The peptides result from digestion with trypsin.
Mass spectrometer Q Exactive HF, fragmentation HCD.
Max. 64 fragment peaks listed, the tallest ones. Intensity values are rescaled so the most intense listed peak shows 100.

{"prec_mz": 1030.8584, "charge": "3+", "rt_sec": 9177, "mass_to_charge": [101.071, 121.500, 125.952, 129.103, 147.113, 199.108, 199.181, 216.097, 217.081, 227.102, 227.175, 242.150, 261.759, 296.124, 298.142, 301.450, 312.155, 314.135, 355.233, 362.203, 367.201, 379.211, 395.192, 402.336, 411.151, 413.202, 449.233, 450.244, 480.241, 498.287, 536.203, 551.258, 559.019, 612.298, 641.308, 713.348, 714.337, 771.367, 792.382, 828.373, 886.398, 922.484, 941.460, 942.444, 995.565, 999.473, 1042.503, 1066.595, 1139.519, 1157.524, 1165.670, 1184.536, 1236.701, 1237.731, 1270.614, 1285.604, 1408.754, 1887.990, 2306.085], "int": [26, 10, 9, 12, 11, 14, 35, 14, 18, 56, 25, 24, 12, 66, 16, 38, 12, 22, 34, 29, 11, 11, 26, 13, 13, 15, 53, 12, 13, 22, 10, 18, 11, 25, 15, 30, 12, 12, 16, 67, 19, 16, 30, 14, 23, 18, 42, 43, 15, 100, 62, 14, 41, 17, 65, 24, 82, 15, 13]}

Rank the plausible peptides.
ILQYVLQHAVAGDPESVLDTIDTYSSQK (0.99)

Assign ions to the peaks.
1157.524 is y10 | 1408.754 is b13 | 828.373 is y7 | 296.124 is internal PES-H2O | 1270.614 is y11 | 1165.670 is b10 | 227.102 is internal PE | 449.233 is y4 | 1066.595 is b9 | 1042.503 is y9 | 1236.701 is b11 | 199.181 is a2 | 355.233 is b3 | 941.460 is y8 | 713.348 is y6 | 362.203 is y3 | 101.071 is immonium Q | 227.175 is b2 | 612.298 is y5 | 242.150 is internal LQ | 995.565 is b8 | 314.135 is internal PES | 498.287 is b8²⁺ | 217.081 is internal ES | 298.142 is y5-NH3²⁺ | 413.202 is internal PESV | 1139.519 is y10-H2O | 216.097 is internal SQ | 199.108 is internal PE-CO | 450.244 is internal LQHA | 129.103 is y1-H2O | 379.211 is internal LQH | 147.113 is y1

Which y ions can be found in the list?
y1, y3, y4, y5, y6, y7, y8, y9, y10 and y11.

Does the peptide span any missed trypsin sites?
No.